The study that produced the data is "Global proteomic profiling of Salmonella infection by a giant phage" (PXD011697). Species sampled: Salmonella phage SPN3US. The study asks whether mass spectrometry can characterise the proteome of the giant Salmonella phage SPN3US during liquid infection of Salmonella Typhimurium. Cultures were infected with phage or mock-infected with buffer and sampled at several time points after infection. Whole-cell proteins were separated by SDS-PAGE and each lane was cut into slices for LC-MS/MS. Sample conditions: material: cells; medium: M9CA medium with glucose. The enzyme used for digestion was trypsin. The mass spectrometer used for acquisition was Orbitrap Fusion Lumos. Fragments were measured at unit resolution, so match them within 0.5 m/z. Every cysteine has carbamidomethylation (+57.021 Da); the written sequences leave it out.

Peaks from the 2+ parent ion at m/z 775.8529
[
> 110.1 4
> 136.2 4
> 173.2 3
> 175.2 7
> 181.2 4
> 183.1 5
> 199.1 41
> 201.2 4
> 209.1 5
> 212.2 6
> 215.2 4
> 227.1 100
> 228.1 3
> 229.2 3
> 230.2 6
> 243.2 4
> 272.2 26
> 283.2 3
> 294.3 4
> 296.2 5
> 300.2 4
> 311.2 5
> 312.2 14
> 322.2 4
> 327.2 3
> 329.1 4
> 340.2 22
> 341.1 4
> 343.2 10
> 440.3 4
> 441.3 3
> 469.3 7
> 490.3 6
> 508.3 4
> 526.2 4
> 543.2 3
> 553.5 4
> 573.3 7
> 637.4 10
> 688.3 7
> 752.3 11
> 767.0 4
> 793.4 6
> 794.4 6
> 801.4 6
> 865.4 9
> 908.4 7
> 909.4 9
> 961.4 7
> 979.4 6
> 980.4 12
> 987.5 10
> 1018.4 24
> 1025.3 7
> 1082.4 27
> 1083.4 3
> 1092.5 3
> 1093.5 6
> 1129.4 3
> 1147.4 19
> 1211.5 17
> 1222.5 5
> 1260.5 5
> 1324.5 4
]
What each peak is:
y1 175.2
y2 272.2
y3 343.2
y4 490.3
y5 637.4
y6 752.3
y7 865.4
y9 1082.4
y10 1211.5
y11 1324.5
b2 227.1
b3 340.2
b4 469.3
b5 526.2
b2-H2O 209.1
b3-H2O 322.2
b5-H2O 508.3
a2 199.1
a3 312.2
parent-H2O(2+) 767.0
y9+i 1083.4
ID: (+26.02)-EAIEGCLDM(+15.99)FAPR (0.85)
Modified residues: an acetaldehyde adduct on the N-terminus and oxidation on M9 | Calculated monoisotopic mass: 1549.6905 Da | Error: +0.5 ppm | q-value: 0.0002 | Stretches of unproven order: E1-A2